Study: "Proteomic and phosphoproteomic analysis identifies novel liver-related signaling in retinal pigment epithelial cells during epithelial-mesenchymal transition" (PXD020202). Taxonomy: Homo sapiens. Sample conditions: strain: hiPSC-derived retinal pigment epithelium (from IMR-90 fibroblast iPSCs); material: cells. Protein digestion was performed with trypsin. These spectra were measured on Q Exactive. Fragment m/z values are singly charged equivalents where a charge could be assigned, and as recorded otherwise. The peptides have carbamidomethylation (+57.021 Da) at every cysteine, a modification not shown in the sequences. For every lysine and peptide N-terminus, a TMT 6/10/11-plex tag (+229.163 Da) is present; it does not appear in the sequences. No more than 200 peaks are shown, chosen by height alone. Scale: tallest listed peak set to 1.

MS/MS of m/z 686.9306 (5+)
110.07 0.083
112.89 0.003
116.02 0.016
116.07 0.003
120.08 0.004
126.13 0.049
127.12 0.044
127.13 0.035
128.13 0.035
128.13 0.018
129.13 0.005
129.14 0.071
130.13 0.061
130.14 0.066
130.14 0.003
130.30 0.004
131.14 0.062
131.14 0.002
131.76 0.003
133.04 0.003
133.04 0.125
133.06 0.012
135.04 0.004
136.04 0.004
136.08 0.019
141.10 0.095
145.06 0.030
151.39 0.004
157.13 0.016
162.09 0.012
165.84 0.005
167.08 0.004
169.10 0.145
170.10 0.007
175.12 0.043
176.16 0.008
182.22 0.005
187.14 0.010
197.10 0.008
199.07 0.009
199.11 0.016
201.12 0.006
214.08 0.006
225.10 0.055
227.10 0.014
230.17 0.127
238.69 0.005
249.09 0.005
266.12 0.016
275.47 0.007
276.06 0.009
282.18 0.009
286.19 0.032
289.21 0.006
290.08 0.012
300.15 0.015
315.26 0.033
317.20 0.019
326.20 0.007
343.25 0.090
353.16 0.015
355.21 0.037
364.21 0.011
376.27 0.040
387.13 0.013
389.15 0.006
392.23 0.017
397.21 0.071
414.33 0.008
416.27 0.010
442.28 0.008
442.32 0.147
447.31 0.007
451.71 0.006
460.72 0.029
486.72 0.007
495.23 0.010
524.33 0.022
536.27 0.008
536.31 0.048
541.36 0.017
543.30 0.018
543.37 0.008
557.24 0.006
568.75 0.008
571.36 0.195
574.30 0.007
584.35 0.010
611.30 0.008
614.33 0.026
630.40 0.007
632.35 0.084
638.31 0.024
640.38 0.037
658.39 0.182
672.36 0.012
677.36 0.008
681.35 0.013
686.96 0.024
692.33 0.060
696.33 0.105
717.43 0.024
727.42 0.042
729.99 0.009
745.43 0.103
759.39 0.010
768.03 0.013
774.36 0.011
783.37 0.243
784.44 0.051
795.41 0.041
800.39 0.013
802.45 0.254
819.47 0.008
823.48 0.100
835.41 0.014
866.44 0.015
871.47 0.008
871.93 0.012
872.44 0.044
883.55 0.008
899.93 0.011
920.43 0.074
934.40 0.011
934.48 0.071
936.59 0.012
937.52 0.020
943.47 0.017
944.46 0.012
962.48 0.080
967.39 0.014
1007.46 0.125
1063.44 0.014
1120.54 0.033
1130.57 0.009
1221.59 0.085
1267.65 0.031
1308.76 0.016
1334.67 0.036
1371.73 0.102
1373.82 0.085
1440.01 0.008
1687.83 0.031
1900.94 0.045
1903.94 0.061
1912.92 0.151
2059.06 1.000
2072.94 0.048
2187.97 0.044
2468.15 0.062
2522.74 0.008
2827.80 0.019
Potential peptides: {"LVESSGCPALDCPESHQITLSHSCCK": 0.99}
Theoretical neutral mass: 3429.6191 Da; Backbone bonds with an ion: 21 of 25; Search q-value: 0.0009; Source protein: Protein kinase C-binding protein NELL2 (NELL2, Q99435); Position in protein: 368-393; Taxon: Homo sapiens; Observed mass: 3429.617 Da; Stretches of unproven order: P8-A9, P13-S15, H16-Q17
Identified fragments: 110.07 immonium H, 126.13 reporter ion, 127.12 reporter ion, 127.13 reporter ion, 128.13 reporter ion, 128.13 reporter ion, 129.13 reporter ion, 129.14 reporter ion, 130.13 reporter ion, 130.14 reporter ion, 130.14 reporter ion, 131.14 reporter ion, 131.14 reporter ion, 133.04 immonium C(cam), 141.10 int(PA-CO), 145.06 int(SG), 169.10 int(PA), 170.10 int(PA) M+1, 197.10 int(SH-CO), 199.11 int(PE-CO), 201.12 int(LS), 225.10 int(SH), 227.10 int(PE), 230.17 intact tag, 266.12 int(HQ), 276.06 int(DC), 282.18 int(PAL), 300.15 int(ALD), 315.26 a1, 343.25 b1, 353.16 int(SHQ), 376.27 y1, 387.13 int(CPE), 389.15 int(LDC), 397.21 int(PALD), 414.33 a2, 442.32 b2, 451.71 y5-H2O++, 460.72 y5++, 495.23 y6-H2O++, 536.31 y2, 543.37 a3, 557.24 int(PALDC), 571.36 b3, 611.30 y8++, 630.40 a4, 638.31 y14+++, 640.38 b4-H2O, 658.39 b4, 696.33 y3, 717.43 a5, 727.42 b5-H2O, 729.99 y16+++, 745.43 b5, 783.37 y4, 784.44 b6-H2O, 800.39 y11++, 802.45 b6, 899.93 y13-NH3++, 920.43 y5, 934.48 a7, 944.46 b7-H2O, 962.48 b7, 1007.46 y6, 1120.54 y7, 1130.57 b9, 1221.59 y8, 1334.67 y9, 1912.92 y14, 2072.94 y15, 2187.97 y16